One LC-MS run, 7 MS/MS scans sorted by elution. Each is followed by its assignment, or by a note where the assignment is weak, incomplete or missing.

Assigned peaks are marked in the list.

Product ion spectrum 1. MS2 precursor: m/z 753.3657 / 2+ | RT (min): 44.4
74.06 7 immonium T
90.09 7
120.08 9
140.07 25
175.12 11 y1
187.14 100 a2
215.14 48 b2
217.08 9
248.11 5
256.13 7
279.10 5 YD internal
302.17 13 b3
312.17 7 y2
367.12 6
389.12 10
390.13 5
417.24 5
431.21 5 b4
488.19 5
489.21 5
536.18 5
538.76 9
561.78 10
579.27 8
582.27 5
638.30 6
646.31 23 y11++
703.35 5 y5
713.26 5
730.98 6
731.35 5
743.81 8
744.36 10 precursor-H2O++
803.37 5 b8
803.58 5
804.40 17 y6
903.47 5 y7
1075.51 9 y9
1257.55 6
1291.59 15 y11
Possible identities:
* TISEGDVTYDLHR (0.99)
Protein match: Isocitrate dehydrogenase (NADP(+)) (icd, I3R7T1)
Precursor neutral mass: 1504.717 Da

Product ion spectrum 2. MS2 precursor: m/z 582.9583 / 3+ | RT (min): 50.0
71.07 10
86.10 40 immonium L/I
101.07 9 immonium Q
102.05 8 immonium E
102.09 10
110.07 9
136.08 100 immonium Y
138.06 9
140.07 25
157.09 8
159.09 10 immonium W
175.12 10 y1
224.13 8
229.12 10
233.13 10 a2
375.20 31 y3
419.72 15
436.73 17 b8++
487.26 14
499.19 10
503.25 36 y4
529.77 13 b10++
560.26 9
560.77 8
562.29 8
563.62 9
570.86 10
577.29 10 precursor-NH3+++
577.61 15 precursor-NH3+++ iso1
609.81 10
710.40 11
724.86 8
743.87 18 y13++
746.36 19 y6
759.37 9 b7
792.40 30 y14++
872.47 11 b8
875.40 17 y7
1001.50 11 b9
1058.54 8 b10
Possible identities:
* YPSRPSALEGWQAER (0.99)
Protein match: Electron transfer flavoprotein (fixC, I3R4M1)
Precursor neutral mass: 1745.853 Da

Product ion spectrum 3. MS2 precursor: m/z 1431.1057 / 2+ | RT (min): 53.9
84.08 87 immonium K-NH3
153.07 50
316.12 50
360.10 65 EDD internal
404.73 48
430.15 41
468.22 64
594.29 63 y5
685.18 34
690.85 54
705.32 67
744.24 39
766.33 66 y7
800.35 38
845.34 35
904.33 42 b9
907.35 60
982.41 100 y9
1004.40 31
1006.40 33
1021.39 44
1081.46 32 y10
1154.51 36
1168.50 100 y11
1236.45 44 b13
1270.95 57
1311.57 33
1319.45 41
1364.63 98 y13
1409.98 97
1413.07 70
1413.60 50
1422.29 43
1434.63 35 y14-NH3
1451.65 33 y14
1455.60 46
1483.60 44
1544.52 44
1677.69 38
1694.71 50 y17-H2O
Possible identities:
* AGLEDDESSTGSSSSSPVSVDTGDSSWSK (0.90)
Protein match: DUF106 domain-containing protein (HFX_2509, I3R7I1)
Precursor neutral mass: 2860.197 Da

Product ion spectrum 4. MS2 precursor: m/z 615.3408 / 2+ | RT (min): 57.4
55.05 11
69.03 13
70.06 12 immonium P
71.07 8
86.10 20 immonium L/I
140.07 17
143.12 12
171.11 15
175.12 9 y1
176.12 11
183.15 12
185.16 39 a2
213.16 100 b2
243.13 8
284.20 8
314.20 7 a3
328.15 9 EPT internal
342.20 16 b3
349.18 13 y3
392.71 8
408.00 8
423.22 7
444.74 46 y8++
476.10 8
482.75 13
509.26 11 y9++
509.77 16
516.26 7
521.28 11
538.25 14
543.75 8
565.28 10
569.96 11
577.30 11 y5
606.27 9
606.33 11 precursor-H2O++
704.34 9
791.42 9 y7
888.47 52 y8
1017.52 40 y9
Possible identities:
* VIEPTLDISSR (0.99)
Protein match: Hydroxymethylglutaryl-CoA synthase (mvaB, I3R799)
Precursor neutral mass: 1228.667 Da

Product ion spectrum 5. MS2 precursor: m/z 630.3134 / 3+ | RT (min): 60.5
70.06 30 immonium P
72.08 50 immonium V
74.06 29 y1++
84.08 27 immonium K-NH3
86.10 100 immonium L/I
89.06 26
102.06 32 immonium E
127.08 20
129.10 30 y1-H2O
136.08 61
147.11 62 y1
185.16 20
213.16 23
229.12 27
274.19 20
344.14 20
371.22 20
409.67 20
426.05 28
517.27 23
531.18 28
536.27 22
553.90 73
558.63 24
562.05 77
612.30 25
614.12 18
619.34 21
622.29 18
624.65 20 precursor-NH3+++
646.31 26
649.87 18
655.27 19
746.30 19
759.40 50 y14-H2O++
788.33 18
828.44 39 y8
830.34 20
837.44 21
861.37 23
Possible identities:
* SEHAFVDKFPDEAGVIK (0.60)
* something else (0.40)
Precursor neutral mass: 1887.918 Da

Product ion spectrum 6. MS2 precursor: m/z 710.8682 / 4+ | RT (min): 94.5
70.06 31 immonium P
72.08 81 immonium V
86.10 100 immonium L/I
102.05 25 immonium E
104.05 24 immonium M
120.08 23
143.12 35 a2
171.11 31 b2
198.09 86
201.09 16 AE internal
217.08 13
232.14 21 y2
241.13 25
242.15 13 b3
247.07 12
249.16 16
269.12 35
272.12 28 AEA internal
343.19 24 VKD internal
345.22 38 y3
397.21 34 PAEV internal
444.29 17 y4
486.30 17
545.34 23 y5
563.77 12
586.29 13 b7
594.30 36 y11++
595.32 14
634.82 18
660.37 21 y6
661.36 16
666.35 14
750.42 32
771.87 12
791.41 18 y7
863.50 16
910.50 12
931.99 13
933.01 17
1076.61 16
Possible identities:
* GIAEAGSTDPAEVKDVLPGLEMDTVLGR (0.90)
Precursor neutral mass: 2839.444 Da

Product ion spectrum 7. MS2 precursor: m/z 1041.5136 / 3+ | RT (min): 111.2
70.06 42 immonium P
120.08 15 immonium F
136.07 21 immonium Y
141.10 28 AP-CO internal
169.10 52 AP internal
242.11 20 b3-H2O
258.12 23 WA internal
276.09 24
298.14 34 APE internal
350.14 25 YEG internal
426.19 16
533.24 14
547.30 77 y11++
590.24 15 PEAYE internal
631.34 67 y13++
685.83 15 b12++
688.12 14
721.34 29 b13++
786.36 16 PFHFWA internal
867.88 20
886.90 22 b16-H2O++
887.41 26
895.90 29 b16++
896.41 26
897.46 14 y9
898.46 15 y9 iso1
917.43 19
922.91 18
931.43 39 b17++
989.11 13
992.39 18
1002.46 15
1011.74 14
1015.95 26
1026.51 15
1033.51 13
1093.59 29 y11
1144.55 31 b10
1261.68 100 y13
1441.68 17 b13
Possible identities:
* TASVPFHFWAPEAYEGAPAPVSAFLSSASK (0.60)
* something else (0.40)
Precursor neutral mass: 3121.519 Da

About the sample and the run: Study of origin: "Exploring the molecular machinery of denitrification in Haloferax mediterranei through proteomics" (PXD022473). The sample was obtained from Haloferax mediterranei ATCC 33500. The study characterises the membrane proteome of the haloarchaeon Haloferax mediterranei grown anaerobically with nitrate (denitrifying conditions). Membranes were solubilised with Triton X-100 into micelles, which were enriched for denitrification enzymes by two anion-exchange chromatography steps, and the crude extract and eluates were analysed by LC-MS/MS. Membrane pellet solubilised with Triton X-100, enriched by DEAE-Sepharose then Q-Sepharose; TCA precipitation, reduction, alkylation, trypsin in-solution digestion, C18 desalting; Agilent 1290 LC with AdvanceBio peptide mapping column, 6550 QTOF, positive ESI, Auto MS/MS top 20. Digestion: trypsin. The spectra were recorded with CID fragmentation.